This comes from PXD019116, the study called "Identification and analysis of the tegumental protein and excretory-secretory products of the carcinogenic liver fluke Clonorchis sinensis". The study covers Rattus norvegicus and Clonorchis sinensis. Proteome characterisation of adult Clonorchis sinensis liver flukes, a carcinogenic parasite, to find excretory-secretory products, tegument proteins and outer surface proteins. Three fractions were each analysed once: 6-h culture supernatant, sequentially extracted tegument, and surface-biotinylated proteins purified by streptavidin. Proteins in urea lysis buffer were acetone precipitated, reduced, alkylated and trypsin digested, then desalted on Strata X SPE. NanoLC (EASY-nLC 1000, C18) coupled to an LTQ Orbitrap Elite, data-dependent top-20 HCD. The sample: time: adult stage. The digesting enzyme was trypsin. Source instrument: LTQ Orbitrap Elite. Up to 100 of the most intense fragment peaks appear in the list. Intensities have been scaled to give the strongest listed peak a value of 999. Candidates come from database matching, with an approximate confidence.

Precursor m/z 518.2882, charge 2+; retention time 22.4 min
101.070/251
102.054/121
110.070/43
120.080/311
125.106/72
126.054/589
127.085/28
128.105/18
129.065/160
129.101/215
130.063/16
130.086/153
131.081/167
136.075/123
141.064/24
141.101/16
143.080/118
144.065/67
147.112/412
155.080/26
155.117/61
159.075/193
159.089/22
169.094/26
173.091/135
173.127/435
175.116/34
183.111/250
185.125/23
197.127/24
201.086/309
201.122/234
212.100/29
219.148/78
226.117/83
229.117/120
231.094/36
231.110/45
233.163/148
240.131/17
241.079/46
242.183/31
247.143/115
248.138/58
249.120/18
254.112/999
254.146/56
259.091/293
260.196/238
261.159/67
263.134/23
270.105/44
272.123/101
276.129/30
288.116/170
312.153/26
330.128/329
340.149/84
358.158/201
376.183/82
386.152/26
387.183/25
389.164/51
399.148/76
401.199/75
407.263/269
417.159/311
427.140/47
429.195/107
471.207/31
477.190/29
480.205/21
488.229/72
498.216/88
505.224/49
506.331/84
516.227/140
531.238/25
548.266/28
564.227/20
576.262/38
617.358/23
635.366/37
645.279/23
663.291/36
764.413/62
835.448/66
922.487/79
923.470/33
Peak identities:
m/z 147.112: y1 +K
m/z 260.196: y2 +I
m/z 407.263: y3 +F
m/z 506.331: y4 +V
m/z 635.366: y5 +E
m/z 764.413: y6 +E
m/z 835.448: y7 +A
m/z 922.487: y8 +S
m/z 201.122: b2 +LS
m/z 401.199: b4 +AE
m/z 129.101: y1-H2O
m/z 130.086: y1-NH3
m/z 242.183: y2-H2O
m/z 617.358: y5-H2O
m/z 183.111: b2-H2O
m/z 254.146: b3-H2O
m/z 173.127: a2
m/z 270.105: int. SAE-H2O
m/z 288.116: int. SAE
m/z 330.128: int. AEE
m/z 340.149: int. EEV-H2O
m/z 358.158: int. EEV
m/z 376.183: int. EVF
m/z 417.159: int. SAEE
m/z 429.195: int. AEEV
m/z 505.224: int. EEVF
m/z 102.054: E immonium
m/z 120.080: F immonium
Peptide: LSAEEVFIK
How sure: very strong
Also possible: nothing close
Modifications: none | Elemental formula: C48H78N10O15 | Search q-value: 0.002